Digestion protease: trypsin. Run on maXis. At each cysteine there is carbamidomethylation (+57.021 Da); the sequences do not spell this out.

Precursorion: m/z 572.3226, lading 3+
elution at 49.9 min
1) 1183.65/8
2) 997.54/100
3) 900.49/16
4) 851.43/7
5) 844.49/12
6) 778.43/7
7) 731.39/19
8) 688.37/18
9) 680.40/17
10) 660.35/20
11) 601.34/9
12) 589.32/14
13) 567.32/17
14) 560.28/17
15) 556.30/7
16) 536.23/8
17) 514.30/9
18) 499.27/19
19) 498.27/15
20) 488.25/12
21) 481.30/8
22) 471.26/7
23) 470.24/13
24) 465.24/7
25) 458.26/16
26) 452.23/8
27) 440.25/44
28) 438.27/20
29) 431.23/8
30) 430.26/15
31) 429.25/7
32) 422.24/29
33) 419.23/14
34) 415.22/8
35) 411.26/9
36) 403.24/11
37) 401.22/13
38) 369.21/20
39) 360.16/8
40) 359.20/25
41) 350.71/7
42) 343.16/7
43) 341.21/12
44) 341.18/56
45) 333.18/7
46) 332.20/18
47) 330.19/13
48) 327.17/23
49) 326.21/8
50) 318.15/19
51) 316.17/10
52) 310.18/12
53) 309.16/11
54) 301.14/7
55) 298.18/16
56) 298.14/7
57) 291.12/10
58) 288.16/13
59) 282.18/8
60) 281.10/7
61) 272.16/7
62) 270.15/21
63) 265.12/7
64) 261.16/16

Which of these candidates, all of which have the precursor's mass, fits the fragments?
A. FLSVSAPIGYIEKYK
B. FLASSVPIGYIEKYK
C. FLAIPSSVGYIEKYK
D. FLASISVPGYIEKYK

The answer is D.

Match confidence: 0.99
Fragment annotation: [(261.16, "b2"), (270.15, "SIS-H2O internal"), (272.16, "LAS internal"), (288.16, "SIS internal"), (310.18, "y2"), (318.15, "PGY internal"), (332.20, "b3"), (341.18, "SVPG internal"), (359.20, "ASIS internal"), (401.22, "b4-H2O"), (419.23, "b4"), (431.23, "PGYI internal"), (438.27, "y3"), (499.27, "y8 2+"), (514.30, "b5-H2O"), (560.28, "PGYIE internal"), (567.32, "y4"), (601.34, "b6-H2O"), (680.40, "y5"), (688.37, "PGYIEK internal"), (900.49, "y7"), (997.54, "y8"), (1183.65, "y10")]